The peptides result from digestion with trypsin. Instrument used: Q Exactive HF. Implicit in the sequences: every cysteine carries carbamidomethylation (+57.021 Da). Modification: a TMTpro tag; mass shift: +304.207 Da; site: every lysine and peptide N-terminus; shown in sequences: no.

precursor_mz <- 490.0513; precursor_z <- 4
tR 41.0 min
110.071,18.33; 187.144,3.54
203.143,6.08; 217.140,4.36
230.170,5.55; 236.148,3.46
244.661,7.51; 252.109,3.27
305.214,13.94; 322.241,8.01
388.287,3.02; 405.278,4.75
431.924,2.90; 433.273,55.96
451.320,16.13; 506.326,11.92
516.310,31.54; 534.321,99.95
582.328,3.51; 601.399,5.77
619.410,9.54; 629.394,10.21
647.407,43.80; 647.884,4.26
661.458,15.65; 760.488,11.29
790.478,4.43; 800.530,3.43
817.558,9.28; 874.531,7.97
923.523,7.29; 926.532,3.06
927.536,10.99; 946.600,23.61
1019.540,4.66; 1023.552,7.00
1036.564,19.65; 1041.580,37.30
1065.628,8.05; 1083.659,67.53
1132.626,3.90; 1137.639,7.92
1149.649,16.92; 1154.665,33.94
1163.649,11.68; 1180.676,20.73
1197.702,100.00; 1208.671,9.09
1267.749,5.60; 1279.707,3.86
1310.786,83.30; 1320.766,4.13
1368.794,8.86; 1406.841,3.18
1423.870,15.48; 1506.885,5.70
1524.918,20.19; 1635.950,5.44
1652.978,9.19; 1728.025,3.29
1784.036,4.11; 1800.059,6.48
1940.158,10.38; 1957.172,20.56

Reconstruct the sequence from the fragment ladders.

The precursor at m/z 490.0513 with charge 4+ has a neutral mass of 1956.176 Da.

Start at 19.018 (water plus a proton) and follow the y series from the C-terminus:
y1 451.320: +432.302 = K(+304.21)
y3 661.458: +210.138 = possibly L/I + P
y4 817.558: +156.100 = R
y5 946.600: +129.042 = E
y6 1083.659: +137.059 = H
y7 1197.702: +114.043 = N
y8 1310.786: +113.084 = L/I
y9 1423.870: +113.084 = L/I
y10 1524.918: +101.048 = T
Last y ion to MH+: 432.27 = Q with the terminal +304.21

b ladder as read from the N-terminus, with a proton (1.007) as the base:
b1 433.273: +432.266 = Q with the terminal +304.21
b2 534.321: +101.048 = T
b3 647.407: +113.086 = L/I
b4 760.488: +113.081 = L/I
b5 874.531: +114.043 = N

These singly charged ions give only part of the sequence: QTLLNHER[210.138]K. Leu and Ile weigh the same, so both are written L.

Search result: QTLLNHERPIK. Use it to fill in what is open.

PI weighs 210.137, for the gap of 210.138.
Its calculated mass is 1956.177 Da, and the precursor gives 1956.176.

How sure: high, 99%
What each peak is: y1 (451.320); y3 (661.458); y4 (817.558); y5 (946.600); y6 (1083.659); y7 (1197.702); y8 (1310.786); y9 (1423.870); y10 (1524.918); b1 (433.273); b2 (534.321); b3 (647.407); b4 (760.488); b5 (874.531); y4-NH3 (800.530); y7-NH3 (1180.676); y9-NH3 (1406.841); b2-H2O (516.310); b3-H2O (629.394); b8-NH3 (1279.707); a1 (405.278); a2 (506.326); a3 (619.410); precursor (1957.172); internal-NH (252.109); immonium H (110.071); intact tag (305.214)